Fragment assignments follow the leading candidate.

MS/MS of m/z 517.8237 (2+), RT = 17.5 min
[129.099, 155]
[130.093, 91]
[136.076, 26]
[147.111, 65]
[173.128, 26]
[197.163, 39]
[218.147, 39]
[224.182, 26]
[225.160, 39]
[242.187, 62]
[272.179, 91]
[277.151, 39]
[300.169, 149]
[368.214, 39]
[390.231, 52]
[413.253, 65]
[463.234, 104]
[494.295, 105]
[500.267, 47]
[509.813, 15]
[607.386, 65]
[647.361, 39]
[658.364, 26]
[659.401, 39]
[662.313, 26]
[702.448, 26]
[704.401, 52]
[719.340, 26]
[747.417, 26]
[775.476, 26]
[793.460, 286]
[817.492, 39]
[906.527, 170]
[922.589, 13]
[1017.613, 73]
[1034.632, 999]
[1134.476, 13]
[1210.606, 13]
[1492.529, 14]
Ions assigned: y1 +K (147.111); y2 +A (218.147); y4 +YL (494.295); y5 +I (607.386); y6 +W (793.460); y7 +L (906.527); b2 +KL (242.187); b5 +WIY (704.401); b6 +L (817.492); b2-NH3 (225.160); p (1034.632); int(LWI) (413.253); int(WIY) (463.234); immonium Y (136.076)
Likeliest peptide: KLWIYLAK 99%
Mods: none
Calculated monoisotopic mass: 1033.6324 Da
Precursor mass error: +0.4 ppm
Intensity explained: 65%
Bond coverage: 7 of 7
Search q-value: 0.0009
Species: Dicentrarchus labrax
Neutral mass: 1033.633 Da
Residues the ladder does not order: none

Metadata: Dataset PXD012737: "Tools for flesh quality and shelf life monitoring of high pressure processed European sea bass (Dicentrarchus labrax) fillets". Source organism: Dicentrarchus labrax. Myofibrillar (Tris/DTT/SDS) or sarcoplasmic (Tris) muscle extracts, acrylamide alkylation, short-GeLC in-gel trypsin digestion, C18 cleanup; nanoLC ChromXP C18 45 min gradient, TripleTOF 5600, IDA library of pooled mixture then SWATH per pool. The protease here was trypsin. Instrument for these spectra: TripleTOF 5600.